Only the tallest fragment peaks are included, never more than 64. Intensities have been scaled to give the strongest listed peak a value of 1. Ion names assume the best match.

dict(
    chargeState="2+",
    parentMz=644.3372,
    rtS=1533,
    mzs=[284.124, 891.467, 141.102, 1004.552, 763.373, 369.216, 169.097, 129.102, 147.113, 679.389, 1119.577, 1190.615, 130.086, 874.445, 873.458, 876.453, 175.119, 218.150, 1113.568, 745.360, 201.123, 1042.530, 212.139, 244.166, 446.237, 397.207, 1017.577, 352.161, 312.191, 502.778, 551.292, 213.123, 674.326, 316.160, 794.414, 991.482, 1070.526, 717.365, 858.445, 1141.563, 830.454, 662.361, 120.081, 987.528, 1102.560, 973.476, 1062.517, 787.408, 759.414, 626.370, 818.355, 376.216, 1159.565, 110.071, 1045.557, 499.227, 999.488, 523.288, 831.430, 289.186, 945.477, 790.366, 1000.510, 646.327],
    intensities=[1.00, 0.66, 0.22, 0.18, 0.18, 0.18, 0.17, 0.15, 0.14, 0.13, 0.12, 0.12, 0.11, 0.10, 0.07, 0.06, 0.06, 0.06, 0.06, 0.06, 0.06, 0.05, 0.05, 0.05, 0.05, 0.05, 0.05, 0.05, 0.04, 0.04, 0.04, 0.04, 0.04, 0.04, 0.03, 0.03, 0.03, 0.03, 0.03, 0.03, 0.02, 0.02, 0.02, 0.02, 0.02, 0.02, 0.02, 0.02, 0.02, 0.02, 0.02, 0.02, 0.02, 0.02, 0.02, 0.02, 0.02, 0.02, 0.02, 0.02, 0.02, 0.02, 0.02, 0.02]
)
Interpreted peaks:
  147.113 y1
  218.150 y2
  289.186 y3
  376.216 y4
  523.288 y5
  679.389 y6
  794.414 y7
  891.467 y8
  446.237 y8^2
  1004.552 y9
  502.778 y9^2
  1119.577 y10
  1190.615 y11
  169.097 b2
  284.124 b3
  397.207 b4
  999.488 b9
  1070.526 b10
  1141.563 b11
  129.102 y1-18
  130.086 y1-17
  201.123 y2-17
  662.361 y6-17
  873.458 y8-18
  874.445 y8-17
  987.528 y9-17
  1102.560 y10-17
  551.292 y10-18^2
  141.102 a2
  369.216 a4
  1042.530 a10
  1113.568 a11
  674.326 int(PDRFSA)
  120.081 imm(F)
Rank 1: PADIPDRFSAAK (99%)
Calculated mass: 1286.6619 Da
Error: -1.6 ppm
Matched intensity: 79%
Cleavages seen: 11 of 11
Neutral mass: 1286.660 Da
Stretches of unproven order: none

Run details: The sample: run type: standard. Fragmentation method: HCD. Material: synthetic peptides.